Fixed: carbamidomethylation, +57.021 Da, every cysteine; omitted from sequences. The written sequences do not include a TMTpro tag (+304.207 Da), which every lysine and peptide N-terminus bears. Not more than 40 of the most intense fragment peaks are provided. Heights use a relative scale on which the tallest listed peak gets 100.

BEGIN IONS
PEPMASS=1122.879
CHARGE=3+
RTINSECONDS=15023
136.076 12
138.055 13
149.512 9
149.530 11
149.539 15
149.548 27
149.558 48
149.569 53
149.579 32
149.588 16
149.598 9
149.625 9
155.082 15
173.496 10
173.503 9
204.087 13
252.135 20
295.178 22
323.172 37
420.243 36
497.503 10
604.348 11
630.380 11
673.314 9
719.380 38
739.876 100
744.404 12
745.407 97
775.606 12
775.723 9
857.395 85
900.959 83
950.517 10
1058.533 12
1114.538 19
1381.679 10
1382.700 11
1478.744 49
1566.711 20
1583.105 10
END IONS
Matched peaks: 673.314 y6, 857.395 y8, 1114.538 y11, 1478.744 y15, 739.876 y15++, 900.959 y19++, 420.243 b1, 630.380 b3, 745.407 b4, 1058.533 b7, 1566.711 b11, 155.082 int. PG, 252.135 int. PPG, 323.172 int. QPP, 136.076 Imm-Y
Sequence: DPLDPSECGYQPPGAPPGLGSIPSPSCGPR
Reliability: fairly high
Modified residues: only the fixed ones; Formula: C139[13C]7H225N37[15N]2O48S2; Calculated monoisotopic mass: 3365.5981 Da; Explained intensity: 59%; Bonds covered: 9 of 29; Organism: Mus musculus

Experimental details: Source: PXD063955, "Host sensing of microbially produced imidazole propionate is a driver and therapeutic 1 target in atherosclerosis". In terms of species, the sample is from Mus musculus. Proteins were proteolysed with trypsin. Fragment spectra were generated by HCD and measured on Orbitrap Fusion.